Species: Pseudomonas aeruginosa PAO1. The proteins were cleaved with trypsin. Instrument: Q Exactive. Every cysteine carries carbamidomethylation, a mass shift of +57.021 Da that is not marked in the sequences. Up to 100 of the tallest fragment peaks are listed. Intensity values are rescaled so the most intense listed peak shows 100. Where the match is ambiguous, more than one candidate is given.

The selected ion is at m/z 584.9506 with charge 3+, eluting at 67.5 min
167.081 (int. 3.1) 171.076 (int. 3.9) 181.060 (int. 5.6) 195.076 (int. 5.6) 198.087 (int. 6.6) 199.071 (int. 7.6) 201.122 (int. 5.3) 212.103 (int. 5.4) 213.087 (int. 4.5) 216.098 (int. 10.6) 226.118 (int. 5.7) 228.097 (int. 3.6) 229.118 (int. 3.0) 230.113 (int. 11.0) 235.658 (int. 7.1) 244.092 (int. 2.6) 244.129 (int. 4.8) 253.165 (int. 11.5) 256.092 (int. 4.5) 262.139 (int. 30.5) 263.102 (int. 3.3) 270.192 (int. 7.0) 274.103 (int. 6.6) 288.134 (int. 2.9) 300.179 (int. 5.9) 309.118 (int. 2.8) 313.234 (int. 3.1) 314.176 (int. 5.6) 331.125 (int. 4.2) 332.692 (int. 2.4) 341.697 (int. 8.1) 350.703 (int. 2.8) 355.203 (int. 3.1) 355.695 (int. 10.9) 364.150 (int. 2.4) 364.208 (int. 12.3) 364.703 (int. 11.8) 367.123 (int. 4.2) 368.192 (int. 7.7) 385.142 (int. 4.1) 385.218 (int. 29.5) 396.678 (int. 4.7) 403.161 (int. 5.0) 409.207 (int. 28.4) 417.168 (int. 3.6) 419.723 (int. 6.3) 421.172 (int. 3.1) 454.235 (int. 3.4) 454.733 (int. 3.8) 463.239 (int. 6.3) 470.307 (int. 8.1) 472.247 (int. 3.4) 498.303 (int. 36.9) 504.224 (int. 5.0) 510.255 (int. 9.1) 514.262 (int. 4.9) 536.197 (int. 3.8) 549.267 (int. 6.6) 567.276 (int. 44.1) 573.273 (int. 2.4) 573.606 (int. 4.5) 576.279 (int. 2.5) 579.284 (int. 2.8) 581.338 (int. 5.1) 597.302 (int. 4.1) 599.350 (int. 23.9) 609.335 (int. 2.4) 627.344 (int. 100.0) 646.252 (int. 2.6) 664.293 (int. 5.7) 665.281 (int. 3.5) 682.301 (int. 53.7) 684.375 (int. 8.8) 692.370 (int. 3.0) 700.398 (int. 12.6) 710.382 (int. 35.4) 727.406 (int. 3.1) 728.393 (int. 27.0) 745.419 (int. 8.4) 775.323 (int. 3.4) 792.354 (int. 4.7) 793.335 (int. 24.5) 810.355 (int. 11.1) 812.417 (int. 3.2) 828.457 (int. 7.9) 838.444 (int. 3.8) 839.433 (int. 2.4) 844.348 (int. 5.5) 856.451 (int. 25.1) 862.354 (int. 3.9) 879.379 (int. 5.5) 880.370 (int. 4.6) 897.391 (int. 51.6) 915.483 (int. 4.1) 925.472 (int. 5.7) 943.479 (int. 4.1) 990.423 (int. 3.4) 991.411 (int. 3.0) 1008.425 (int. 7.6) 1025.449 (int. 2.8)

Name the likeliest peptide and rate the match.
LRDLETQSQDGTFDK
Match probability: 0.99

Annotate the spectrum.
262.139 y2
409.207 y3
510.255 y4
567.276 y5
682.301 y6
810.355 y7
897.391 y8
1025.449 y9
270.192 b2
385.218 b3
498.303 b4
627.344 b5
314.176 b5++
728.393 b6
364.703 b6++
856.451 b7
943.479 b8
472.247 b8++
244.129 y2-H2O
549.267 y5-H2O
664.293 y6-H2O
665.281 y6-NH3
792.354 y7-H2O
793.335 y7-NH3
396.678 y7-H2O++
879.379 y8-H2O
880.370 y8-NH3
1008.425 y9-NH3
504.224 y9-H2O++
253.165 b2-NH3
368.192 b3-NH3
609.335 b5-H2O
710.382 b6-H2O
355.695 b6-H2O++
838.444 b7-H2O
419.723 b7-H2O++
925.472 b8-H2O
463.239 b8-H2O++
470.307 a4
599.350 a5
700.398 a6
828.457 a7
915.483 a8
198.087 int QS-H2O
201.122 int DL-CO
212.103 int TQ-H2O
216.098 int QS
229.118 int DL
230.113 int TQ
244.092 int QD
256.092 int DGT-H2O
263.102 int FD
274.103 int DGT
331.125 int SQD
364.150 int TFD
421.172 int DGTF
514.262 int RDLE

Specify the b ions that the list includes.
b2, b3, b4, b5, b6, b7 and b8.